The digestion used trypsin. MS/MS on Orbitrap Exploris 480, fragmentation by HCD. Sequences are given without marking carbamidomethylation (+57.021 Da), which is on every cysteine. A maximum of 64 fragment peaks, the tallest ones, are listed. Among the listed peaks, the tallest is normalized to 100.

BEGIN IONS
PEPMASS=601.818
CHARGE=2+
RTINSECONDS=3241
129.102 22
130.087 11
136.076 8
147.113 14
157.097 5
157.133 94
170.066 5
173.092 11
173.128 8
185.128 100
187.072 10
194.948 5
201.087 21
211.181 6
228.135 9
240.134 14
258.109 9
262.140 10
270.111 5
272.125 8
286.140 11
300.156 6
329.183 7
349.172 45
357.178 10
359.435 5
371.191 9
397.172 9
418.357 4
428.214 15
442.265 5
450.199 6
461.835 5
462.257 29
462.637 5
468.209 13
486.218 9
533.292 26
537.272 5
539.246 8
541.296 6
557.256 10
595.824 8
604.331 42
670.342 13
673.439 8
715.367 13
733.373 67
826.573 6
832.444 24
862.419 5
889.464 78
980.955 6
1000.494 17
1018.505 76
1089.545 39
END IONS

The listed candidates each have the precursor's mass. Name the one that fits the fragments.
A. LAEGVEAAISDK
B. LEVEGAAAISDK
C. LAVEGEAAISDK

Answer: A
The b and y ion matches total 14 for A, 8 for B and 11 for C.

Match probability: 0.99
Ion assignments: y1-H2O 129.102; y1-NH3 130.087; y1 147.113; internal GV 157.097; a2 157.133; internal AE-CO 173.092; b2 185.128; internal EG 187.072; internal AE 201.087; internal AEG 258.109; y2 262.140; internal EAA 272.125; internal EGV 286.140; internal VEA 300.156; y3 349.172; internal AEGV 357.178; b4 371.191; y4 462.257; y5 533.292; y6 604.331; b7 670.342; y7-H2O 715.367; y7 733.373; y8 832.444; y9 889.464; y10-H2O 1000.494; y10 1018.505; y11 1089.545